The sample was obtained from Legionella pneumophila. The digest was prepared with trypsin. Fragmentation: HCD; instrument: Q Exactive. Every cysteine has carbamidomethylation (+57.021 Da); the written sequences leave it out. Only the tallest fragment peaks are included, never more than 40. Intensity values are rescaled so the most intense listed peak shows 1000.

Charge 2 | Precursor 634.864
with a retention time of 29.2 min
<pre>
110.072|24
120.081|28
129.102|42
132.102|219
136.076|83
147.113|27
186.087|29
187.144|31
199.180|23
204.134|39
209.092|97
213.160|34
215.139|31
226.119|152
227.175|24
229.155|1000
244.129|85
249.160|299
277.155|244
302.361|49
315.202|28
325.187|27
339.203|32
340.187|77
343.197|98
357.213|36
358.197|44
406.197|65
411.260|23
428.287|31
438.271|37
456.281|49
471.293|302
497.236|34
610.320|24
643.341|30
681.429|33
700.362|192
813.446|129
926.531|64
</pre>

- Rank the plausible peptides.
  GSVVLIGGDPGIGK [0.99]

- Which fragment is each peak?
  129.102 [y1-H2O], 147.113 [y1], 204.134 [y2], 226.119 [b3-H2O], 244.129 [b3], 315.202 [a4], 325.187 [b4-H2O], 343.197 [b4], 357.213 [y4-NH3], 428.287 [a5], 438.271 [b5-H2O], 456.281 [b5], 471.293 [y5], 643.341 [y7], 700.362 [y8], 813.446 [y9], 926.531 [y10]

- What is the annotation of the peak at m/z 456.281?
  m/z 456.281 is due to b5, that is, the first 5 residues (GSVVL), charge 1+.